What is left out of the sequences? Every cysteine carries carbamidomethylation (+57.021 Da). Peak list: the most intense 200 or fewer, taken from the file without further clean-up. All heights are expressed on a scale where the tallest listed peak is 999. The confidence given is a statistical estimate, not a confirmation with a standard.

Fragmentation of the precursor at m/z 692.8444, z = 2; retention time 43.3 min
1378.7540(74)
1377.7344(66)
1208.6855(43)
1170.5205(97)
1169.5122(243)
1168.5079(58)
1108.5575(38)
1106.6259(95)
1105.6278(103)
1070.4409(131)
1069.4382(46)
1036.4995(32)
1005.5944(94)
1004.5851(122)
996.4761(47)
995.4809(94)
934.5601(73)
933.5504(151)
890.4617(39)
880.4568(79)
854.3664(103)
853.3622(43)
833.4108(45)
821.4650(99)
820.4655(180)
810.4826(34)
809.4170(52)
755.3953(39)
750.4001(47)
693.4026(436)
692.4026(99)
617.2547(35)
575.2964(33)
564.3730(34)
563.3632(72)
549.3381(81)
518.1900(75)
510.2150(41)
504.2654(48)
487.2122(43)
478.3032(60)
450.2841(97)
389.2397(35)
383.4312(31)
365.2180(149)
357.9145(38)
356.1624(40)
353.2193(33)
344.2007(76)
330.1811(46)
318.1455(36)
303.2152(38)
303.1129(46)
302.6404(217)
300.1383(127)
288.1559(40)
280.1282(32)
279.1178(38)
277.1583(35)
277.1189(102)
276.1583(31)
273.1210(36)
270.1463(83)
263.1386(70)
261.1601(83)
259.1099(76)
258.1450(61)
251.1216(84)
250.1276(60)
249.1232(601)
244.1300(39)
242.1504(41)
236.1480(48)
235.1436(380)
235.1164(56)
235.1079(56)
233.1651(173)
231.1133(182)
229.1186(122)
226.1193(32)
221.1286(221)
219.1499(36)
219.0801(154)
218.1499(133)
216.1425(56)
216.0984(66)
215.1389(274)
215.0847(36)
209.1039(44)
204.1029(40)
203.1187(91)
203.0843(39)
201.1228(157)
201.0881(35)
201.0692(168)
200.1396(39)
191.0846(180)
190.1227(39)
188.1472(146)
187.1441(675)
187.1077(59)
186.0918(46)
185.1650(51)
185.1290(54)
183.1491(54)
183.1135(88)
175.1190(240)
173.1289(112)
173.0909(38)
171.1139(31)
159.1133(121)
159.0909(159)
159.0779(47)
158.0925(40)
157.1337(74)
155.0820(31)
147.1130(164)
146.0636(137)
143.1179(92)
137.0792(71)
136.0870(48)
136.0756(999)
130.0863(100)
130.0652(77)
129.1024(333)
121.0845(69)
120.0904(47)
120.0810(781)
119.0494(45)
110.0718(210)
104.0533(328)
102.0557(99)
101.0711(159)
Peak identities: 147.1130 (y1 +K) | 218.1499 (y2 +A) | 365.2180 (y3 +F) | 478.3032 (y4 +L) | 549.3381 (y5 +A) | 809.4170 (y7 +EM) | 880.4568 (y8 +A) | 995.4809 (y9 +D) | 1108.5575 (y10 +L) | 277.1189 (b2 +EF) | 129.1024 (y1-H2O) | 130.0863 (y1-NH3) | 200.1396 (y2-H2O) | 201.1228 (y2-NH3) | 259.1099 (b2-H2O) | 487.2122 (b4-H2O) | 102.0557 (a1) | 249.1232 (a2) | 104.0533 (immonium M) | 120.0810 (immonium F) | 121.0845 (immonium F M+1) | 250.1276 (a2 M+1) | 996.4761 (y9 M+1)
Best hit: EFLDAEMALFAK (99%)
Mods: none
Error: -0.1 ppm
Share of listed intensity explained: 25%
Cleavages seen: 9 of 11
Organism: Echinococcus multilocularis
Measured neutral mass: 1383.674 Da
Order not shown by the fragments: E1-F2, E6-M7
Likely also present: MSVTFMGNTTAIQEIFKR (3+, m/z 692.02): 175.1190 (y1) | 219.0801 (b2) | 303.2152 (y2) | 318.1455 (b3) | 450.2841 (y3) | 563.3632 (y4) | 692.4026 (y5) | 820.4655 (y6) | 933.5504 (y7) | 1004.5851 (y8) | 1105.6278 (y9)

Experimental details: The specimen is from Echinococcus multilocularis. Experimental condition: material: metacestode vesicle tissue; method: nanoLC C18, Q Exactive, data-dependent label-free. Peptides were generated by digestion with trypsin. The fragmentation method was HCD.